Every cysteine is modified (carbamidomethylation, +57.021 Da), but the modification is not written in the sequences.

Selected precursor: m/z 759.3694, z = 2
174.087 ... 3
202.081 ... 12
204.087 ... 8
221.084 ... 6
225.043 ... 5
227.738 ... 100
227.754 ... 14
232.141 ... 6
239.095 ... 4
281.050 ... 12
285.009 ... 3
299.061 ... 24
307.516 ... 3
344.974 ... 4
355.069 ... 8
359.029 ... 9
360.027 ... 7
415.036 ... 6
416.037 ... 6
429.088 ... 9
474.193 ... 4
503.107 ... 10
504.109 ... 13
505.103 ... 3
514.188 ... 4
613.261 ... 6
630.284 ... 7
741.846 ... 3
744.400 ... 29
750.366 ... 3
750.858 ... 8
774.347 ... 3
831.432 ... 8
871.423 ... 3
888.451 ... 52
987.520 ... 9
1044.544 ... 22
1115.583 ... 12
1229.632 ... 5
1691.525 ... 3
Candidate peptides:
- NSSNAGVGSPSNTIGR (very high)
Calculated mass: 1516.7230 Da
Error: +0.8 ppm
Bond coverage: 9 of 15
Measured neutral mass: 1516.724 Da
Residues the ladder does not order: N1-S2, P10-I14, G15-R16
Assigned peaks:
- 174.087: a2
- 202.081: b2
- 232.141: y2
- 474.193: b5
- 514.188: b6-NH3
- 613.261: b7-NH3
- 630.284: b7
- 744.400: y7
- 750.366: prec-H2O++
- 750.858: prec-NH3++
- 774.347: b9
- 831.432: y8
- 871.423: y9-NH3
- 888.451: y9
- 987.520: y10
- 1044.544: y11
- 1115.583: y12
- 1229.632: y13

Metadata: Digested with trypsin. Fragmentation was carried out by HCD.